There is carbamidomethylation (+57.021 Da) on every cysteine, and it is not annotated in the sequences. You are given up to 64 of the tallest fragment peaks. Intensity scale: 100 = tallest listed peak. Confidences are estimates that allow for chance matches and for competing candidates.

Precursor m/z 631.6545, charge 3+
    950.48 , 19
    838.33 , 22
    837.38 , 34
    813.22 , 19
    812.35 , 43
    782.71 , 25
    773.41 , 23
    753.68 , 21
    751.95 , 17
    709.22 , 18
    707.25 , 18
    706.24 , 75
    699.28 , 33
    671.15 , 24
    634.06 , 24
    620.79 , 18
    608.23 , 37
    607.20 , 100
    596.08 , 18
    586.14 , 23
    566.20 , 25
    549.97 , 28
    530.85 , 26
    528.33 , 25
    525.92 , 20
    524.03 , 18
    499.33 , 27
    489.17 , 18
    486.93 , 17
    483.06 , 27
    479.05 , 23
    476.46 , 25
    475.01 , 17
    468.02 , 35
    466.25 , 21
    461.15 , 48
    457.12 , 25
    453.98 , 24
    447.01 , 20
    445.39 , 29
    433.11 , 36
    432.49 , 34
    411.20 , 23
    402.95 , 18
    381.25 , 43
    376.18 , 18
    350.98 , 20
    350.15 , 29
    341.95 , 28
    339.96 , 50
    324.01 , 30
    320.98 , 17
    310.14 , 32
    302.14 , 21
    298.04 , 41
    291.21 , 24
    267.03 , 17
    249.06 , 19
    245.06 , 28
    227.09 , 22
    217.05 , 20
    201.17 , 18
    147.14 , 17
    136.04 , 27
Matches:
* SGGSPLEALMIMVPEAYK - 0.99
Elemental formula: C84H137N19O26S2
Calculated mass: 1891.9424 Da
Bond coverage: 10 of 17
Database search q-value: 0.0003
Protein match: glutamate synthase (ferredoxin) (Tery_0466, Q119A1)
Protein positions: 310-327
Organism: Trichodesmium erythraeum
Neutral mass: 1891.942 Da
Order not fixed by the main ion series: S1-L6, E7-A8, P14-E15
Fragment matches:
607.20 y5
706.24 y6
381.25 y3
812.35 b9
608.23 y5 isotope
837.38 y7
699.28 b8
310.14 y2
499.33 b6
136.04 Y immonium
838.33 y7 isotope
950.48 y8
813.22 b9 isotope
707.25 y6 isotope
147.14 y1

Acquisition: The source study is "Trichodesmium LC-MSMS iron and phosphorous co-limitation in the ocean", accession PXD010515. Organism of origin: Trichodesmium erythraeum IMS101. Sample details: strain: IMS101. Proteolytic enzyme: trypsin. The spectra were recorded on Orbitrap Fusion. Fragment masses are of low resolution, good to about 0.5 m/z.